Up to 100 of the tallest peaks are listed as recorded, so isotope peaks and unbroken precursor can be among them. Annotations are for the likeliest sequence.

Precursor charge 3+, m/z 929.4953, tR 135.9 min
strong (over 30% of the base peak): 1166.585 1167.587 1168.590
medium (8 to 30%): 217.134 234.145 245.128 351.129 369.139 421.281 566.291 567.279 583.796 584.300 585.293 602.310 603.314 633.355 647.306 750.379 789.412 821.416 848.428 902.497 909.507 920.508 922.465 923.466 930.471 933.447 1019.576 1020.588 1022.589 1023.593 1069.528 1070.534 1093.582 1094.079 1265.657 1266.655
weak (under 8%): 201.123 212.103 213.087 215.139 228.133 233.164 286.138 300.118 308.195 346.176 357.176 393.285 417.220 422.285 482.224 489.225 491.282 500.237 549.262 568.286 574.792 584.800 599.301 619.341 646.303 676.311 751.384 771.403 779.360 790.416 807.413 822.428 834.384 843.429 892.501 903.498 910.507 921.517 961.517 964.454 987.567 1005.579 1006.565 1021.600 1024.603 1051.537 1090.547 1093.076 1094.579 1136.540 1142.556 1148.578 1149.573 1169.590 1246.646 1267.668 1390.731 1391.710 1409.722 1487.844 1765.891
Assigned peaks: y2 = 234.145 | y5 = 491.282 | y6 = 619.341 | y7 = 750.379 | y8 = 821.416 | y9 = 922.465 | y10 = 1069.528 | y11 = 1166.585 | y11++ = 583.796 | y12 = 1265.657 | y21++ = 1093.076 | b5 = 489.225 | b6 = 602.310 | b9 = 909.507 | b10 = 1022.589 | y10-H2O = 1051.537 | y11-H2O = 1148.578 | y11-NH3 = 1149.573 | y11-H2O++ = 574.792 | b4-H2O = 357.176 | b6-H2O = 584.300 | b6-NH3 = 585.293 | b14-H2O = 1390.731 | b14-NH3 = 1391.710 | int. SI = 201.123 | int. PD = 213.087 | int. PF-CO = 217.134 | int. NL = 228.133 | int. PF = 245.128 | int. PDS = 300.118 | int. LPP = 308.195 | int. PFT = 346.176 | int. LPPL = 421.281 | int. PDSSI = 500.237 | int. PDSSIV = 599.301 | int. PPLLPD = 633.355 | int. PFTAMQ = 676.311 | int. LPPL isotope = 422.285 | b6 isotope = 603.314 | y7 isotope = 751.384 | b9 isotope = 910.507 | y9 isotope = 923.466 | b10 isotope = 1023.593 | b10 2nd isotope = 1024.603 | y10 isotope = 1070.534 | y11 isotope = 1167.587 | y11 2nd isotope = 1168.590 | y11 3rd isotope = 1169.590 | y12 isotope = 1266.655 | y12 2nd isotope = 1267.668
Possible sequences: {"ATTTNLPPLLPDSSIVPFTAMQSAVSK": "high, 99%"}
Modified residues: none | Monoisotopic mass: 2785.4572 Da | Mass error: +2.5 ppm | Matched intensity: 64% | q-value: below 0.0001 | Measured neutral mass: 2785.464 Da | Order taken from the database: A1-N5, P7-L9, P11-I15, S23-V25, S26-K27

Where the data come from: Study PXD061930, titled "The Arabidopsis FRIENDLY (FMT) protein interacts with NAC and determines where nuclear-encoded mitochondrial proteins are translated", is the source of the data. Taxon: Arabidopsis thaliana. Conditions of this sample: material: seedlings; time: 8 days growth, 6 h biotin labelling; medium: liquid medium; extract: streptavidin-purified biotinylated proteins, on-bead trypsin digest. The proteins underwent trypsin digestion. Tandem mass spectra were obtained on Q Exactive Plus.